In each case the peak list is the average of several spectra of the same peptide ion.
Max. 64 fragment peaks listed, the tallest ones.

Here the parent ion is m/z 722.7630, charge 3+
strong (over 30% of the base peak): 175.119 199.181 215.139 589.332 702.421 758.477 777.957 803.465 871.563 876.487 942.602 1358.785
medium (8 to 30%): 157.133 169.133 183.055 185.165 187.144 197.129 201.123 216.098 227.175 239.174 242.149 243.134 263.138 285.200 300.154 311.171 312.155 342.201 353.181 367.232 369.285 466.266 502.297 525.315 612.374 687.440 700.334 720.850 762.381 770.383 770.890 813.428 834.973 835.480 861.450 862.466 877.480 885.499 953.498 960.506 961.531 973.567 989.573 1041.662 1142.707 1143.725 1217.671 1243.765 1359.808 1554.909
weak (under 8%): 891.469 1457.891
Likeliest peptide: IGIITNPVN[Deamidated]TTVAIAAEVLKK, probability 98%
Matched intensity: 44%
Bond coverage: 11 of 20
From protein: Malate dehydrogenase (mdh, P61889)
Stretches of unproven order: I1-I4, P7-V8, A16-K21
Fragment annotation: 687.440 = y6, 758.477 = y7, 871.563 = y8, 942.602 = y9, 1041.662 = y10, 1142.707 = y11, 1243.765 = y12, 1358.785 = y13, 1554.909 = y15, 777.957 = y15++, 834.973 = y16++, 885.499 = y17++, 612.374 = b6, 876.487 = y17-H2O++, 989.573 = y19-H2O++, 300.154 = internal AEV, 311.171 = internal NPV, 312.155 = internal PVN[Deamidated], 342.201 = internal EVL, 835.480 = y16++ iso1, 1143.725 = y11 iso1, 1359.808 = y13 iso1

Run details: The origin of the sample is Escherichia coli. MS2 fragmentation method: HCD.